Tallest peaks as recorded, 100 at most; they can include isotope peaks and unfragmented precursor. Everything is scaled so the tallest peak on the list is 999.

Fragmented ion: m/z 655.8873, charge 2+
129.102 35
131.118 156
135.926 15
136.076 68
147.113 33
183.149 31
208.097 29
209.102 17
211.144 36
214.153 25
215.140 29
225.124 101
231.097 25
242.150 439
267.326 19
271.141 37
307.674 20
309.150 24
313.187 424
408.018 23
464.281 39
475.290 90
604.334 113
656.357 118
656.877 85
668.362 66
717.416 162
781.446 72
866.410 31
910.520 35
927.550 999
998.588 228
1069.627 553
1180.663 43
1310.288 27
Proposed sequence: LQAAPIIETNIK - secure, 99%
Modified residues: none
Precursor mass error: -0.4 ppm
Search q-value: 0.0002
Residues the ladder does not order: L1-Q2, P5-I6, T9-I11
Interpreted peaks:
y8	927.55
y10	1069.63
b2	242.15
b3	313.19
y9	998.59
y6	717.42
y5	604.33
b2-NH3	225.12
y4	475.29
PIIETN internal	668.36
y11-NH3	1180.66
y8++	464.28
QAA internal	271.14
PI internal	211.14
y1-H2O	129.10
y8-NH3	910.52
y1	147.11
PI-CO internal	183.15
ET internal	231.10
a2	214.15

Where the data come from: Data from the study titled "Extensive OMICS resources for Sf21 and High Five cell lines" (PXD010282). Species in the dataset: Spodoptera frugiperda and Trichoplusia ni. The sample: strain: High Five; material: cells; extract: tryptic peptides, high pH reversed-phase prefractionated; method: MaxQuant Andromeda peak list, HCD FTMS. The proteins had been digested by trypsin. Fragment peaks have been charge-reduced to 1+ wherever their charge could be determined.